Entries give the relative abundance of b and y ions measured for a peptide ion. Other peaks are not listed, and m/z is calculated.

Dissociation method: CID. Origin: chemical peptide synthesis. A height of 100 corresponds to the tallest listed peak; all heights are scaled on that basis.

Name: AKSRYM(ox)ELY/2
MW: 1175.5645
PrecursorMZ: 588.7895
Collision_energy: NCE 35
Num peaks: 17
182.081 3 y1
200.139 2 b2
295.165 5 y2
377.189 2 b6^2
424.208 1 y3
441.711 9 b7^2
443.272 4 b4
489.223 18 y7^2
498.253 100 b8^2
553.271 3 y8^2
571.243 4 y4
606.336 2 b5
753.371 7 b6
882.414 8 b7
890.408 1 y6
977.440 12 y7
995.498 5 b8

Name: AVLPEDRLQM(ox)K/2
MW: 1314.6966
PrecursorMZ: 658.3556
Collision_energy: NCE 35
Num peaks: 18
284.197 5 b3
294.148 4 y2
403.713 5 y6^2
516.761 100 y8^2
535.291 2 y4
573.303 69 y9^2
585.303 1 b10^2
622.837 3 y10^2
625.319 8 b6
691.392 17 y5
781.420 2 b7
806.419 5 y6
894.504 4 b8
935.461 2 y7
1022.563 9 b9
1032.514 44 y8
1145.598 3 y9
1169.598 3 b10

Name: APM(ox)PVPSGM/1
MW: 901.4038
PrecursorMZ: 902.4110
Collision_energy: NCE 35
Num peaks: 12
294.112 3 y3
316.133 3 b3
391.165 57 y4
413.185 3 b4
490.233 2 y5
512.254 100 b5
587.286 66 y6
609.307 6 b6
696.339 8 b7
734.321 33 y7
753.360 14 b8
831.374 8 y8

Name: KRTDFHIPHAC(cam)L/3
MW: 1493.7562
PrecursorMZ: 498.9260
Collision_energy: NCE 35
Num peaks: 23
250.618 2 y4^2
251.143 3 b4^2
285.203 37 b2
292.133 27 y2
324.677 2 b5^2
355.686 6 y6^2
363.170 16 y3
386.251 6 b3
393.206 54 b6^2
424.216 22 y7^2
449.748 100 b7^2
501.278 6 b4
566.804 40 b9^2
597.281 92 y5
602.323 81 b10^2
605.787 3 y10^2
648.346 8 b5
682.338 60 b11^2
683.838 71 y11^2
710.365 51 y6
785.405 6 b6
847.424 2 y7
898.489 13 b7

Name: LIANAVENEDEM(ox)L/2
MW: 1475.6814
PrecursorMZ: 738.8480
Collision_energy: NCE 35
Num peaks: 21
227.175 4 b2
279.137 13 y2
298.213 13 b3
408.180 5 y3
412.255 10 b4
483.293 23 b5
523.207 21 y4
582.361 72 b6
652.249 18 y5
711.404 61 b7
766.292 60 y6
825.446 14 b8
895.335 100 y7
954.489 40 b9
994.403 30 y8
1065.440 11 y9
1069.516 16 b10
1179.483 28 y10
1198.559 41 b11
1250.521 3 y11
1345.594 15 b12

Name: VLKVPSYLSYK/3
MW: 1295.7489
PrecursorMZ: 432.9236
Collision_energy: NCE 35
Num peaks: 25
147.113 1 y1
213.160 19 b2
255.650 12 y4^2
269.192 2 b5^2
310.176 3 y2
312.708 6 b6^2
337.181 8 y5^2
341.255 4 b3
380.697 13 y6^2
394.239 12 b7^2
397.208 34 y3
440.323 4 b4
450.781 8 b8^2
478.758 3 y8^2
494.297 1 b9^2
510.292 30 y4
542.805 100 y9^2
575.829 1 b10^2
599.348 50 y10^2
624.408 7 b6
673.356 11 y5
760.388 3 y6
787.471 10 b7
857.440 13 y7
956.509 5 y8

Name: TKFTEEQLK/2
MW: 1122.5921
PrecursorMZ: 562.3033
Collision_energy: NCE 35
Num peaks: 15
230.150 21 b2
260.197 1 y2
304.158 2 b5^2
377.218 14 b3
388.255 3 y3
478.266 3 b4
511.779 11 y8^2
517.298 12 y4
607.309 7 b5
646.341 8 y5
736.351 3 b6
747.388 40 y6
864.410 2 b7
894.457 100 y7
977.494 7 b8

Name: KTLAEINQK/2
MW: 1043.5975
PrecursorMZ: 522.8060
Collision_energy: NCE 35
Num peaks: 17
230.150 8 b2
275.171 2 y2
343.234 5 b3
389.214 16 y3
408.235 2 y7^2
414.271 7 b4
449.753 6 b8^2
458.759 2 y8^2
502.298 24 y4
543.314 11 b5
631.341 21 y5
656.398 13 b6
702.378 38 y6
770.441 6 b7
815.462 63 y7
898.499 23 b8
916.510 100 y8

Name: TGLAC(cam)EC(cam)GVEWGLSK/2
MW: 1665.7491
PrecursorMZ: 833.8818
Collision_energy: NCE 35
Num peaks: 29
234.145 1 y2
272.160 12 b3
343.198 15 b4
347.229 14 y3
404.250 44 y4
409.724 3 y7^2
503.228 6 b5
582.771 3 y10^2
590.330 91 y5
632.271 19 b6
662.787 22 y11^2
698.305 59 y12^2
719.372 100 y6
754.847 29 y13^2
783.358 10 y14^2
792.302 26 b7
818.441 23 y7
849.323 9 b8
875.462 64 y8
948.391 45 b9
1035.493 94 y9
1077.434 54 b10
1164.535 79 y10
1263.513 33 b11
1320.535 10 b12
1324.566 83 y11
1395.603 28 y12
1433.619 29 b13
1520.651 9 b14